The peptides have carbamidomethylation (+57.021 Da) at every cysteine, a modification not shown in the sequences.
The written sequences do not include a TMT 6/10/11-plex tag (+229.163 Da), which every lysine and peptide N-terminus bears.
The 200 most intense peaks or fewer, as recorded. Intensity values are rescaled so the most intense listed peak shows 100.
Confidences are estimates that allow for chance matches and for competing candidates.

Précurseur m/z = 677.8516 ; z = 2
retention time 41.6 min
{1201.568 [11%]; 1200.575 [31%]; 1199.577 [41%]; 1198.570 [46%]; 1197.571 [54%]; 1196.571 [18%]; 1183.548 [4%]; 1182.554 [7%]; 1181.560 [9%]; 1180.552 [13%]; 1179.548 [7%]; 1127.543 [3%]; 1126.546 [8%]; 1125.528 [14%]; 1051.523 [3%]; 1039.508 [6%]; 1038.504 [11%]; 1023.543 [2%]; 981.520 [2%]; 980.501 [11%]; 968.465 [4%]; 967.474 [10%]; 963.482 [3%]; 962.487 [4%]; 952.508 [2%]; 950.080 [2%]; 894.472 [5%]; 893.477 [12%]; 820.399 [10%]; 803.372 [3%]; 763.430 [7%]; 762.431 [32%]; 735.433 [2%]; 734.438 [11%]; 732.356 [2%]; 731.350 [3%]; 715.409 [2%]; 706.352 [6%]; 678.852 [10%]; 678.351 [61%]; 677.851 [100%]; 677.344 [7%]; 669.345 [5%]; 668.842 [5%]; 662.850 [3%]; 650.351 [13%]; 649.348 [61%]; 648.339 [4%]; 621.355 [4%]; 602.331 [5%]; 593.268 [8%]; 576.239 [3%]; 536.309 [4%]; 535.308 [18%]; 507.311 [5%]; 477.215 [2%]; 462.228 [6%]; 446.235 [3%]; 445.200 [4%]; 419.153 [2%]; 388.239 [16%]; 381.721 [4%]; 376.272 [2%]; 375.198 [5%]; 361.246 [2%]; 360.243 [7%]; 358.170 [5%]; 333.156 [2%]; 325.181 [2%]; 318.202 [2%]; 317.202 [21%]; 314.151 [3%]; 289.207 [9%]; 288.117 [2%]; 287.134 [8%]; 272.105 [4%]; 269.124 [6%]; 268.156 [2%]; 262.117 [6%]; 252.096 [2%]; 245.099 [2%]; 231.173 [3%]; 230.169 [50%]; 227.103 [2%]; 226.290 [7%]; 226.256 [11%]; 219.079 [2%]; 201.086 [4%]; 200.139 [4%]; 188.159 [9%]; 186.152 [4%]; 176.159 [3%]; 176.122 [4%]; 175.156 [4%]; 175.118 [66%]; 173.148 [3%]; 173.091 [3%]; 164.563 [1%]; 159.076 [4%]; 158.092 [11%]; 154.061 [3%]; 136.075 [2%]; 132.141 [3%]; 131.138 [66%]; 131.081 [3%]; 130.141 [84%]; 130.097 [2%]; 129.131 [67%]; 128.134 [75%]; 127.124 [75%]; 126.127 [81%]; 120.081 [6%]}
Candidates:
1) SAFNIMSAER, probability 0.99
Mods: only the fixed ones
Elemental formula: C55[13C]4H96N15[15N]O18S
Calculated monoisotopic mass: 1353.6914 Da
Mass error: -2.0 ppm
Bond coverage: 8 of 9
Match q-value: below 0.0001
Protein match: Oxysterol-binding protein-related protein 3 (OSBPL3, Q9H4L5)
Position in protein: 349-358
Measured neutral mass: 1353.689 Da
Residues whose order the peaks leave open: A8-E9
Fragment ions: 175.12 y1, 375.20 y3, 462.23 y4, 593.27 y5, 706.35 y6, 820.40 y7, 967.47 y8, 1038.50 y9, 317.20 b1, 388.24 b2, 535.31 b3, 649.35 b4, 762.43 b5, 893.48 b6, 980.50 b7, 158.09 y1-NH3, 287.13 y2-NH3, 358.17 y3-NH3, 445.20 y4-NH3, 576.24 y5-NH3, 803.37 y7-NH3, 962.49 b7-H2O, 289.21 a1, 360.24 a2, 507.31 a3, 621.36 a4, 734.44 a5, 952.51 a7, 668.84 prec-H2O++, 677.85 prec++, 131.08 int. SA-CO, 159.08 int. SA, 173.09 int. AE-CO, 201.09 int. AE, 219.08 int. MS, 262.12 int. FN, 288.12 int. SAE, 333.16 int. AFN, 120.08 Imm-F, 230.17 tag ion, 126.13 reporter ion, 127.12 reporter ion, 128.13 reporter ion, 129.13 reporter ion, 130.14 reporter ion, 131.14 reporter ion, 132.14 reporter ion iso1, 176.12 y1 iso1, 231.17 tag ion iso1, 318.20 b1 iso1, 361.25 a2 iso1, 536.31 b3 iso1, 650.35 b4 iso1, 669.35 prec-H2O++ iso1, 678.35 prec++ iso1, 678.85 prec++ iso2, 763.43 b5 iso1, 963.48 b7-H2O iso1, 1039.51 y9 iso1

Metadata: The analysed material came from Homo sapiens. Sample conditions: strain: SaOS-2; material: osteosarcoma cells; tmt mix: MST4 overexpression and empty vector control, three replicates each. Digested with trypsin. Spectra from Orbitrap Fusion, fragmentation method HCD.